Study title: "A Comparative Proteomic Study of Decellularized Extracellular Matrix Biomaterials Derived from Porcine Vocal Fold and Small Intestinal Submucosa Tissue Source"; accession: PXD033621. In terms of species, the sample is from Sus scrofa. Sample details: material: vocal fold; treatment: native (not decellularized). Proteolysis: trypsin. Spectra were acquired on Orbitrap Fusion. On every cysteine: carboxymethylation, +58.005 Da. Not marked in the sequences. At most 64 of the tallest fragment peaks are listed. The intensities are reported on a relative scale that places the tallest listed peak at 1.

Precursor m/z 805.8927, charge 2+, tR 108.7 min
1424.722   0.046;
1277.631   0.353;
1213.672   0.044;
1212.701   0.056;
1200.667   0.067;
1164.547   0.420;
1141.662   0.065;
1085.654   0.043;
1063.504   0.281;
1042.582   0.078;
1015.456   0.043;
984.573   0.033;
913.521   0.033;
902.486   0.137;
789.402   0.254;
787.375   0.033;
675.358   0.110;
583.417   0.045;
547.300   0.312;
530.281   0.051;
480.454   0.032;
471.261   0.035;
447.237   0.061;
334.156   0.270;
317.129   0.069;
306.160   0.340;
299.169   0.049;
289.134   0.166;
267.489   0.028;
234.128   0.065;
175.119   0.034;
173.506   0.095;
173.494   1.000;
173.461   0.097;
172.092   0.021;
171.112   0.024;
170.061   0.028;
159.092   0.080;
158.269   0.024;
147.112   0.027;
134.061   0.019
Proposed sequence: WFLTCINQPQFR, 0.99
PTMs: only the fixed ones
Elemental formula: C75H107N19O19S
Calculated mass: 1609.7711 Da
Error: -0.2 ppm
Share of listed intensity explained: 53%
Measured neutral mass: 1609.771 Da
Peak annotations: 159.09 immonium W, 175.12 y_1, 306.16 a_2, 334.16 b_2, 447.24 b_3, 530.28 b_4-18, 547.30 y_4, 675.36 y_5, 789.40 y_6, 902.49 y_7, 1063.50 y_8, 1164.55 y_9, 1277.63 y_10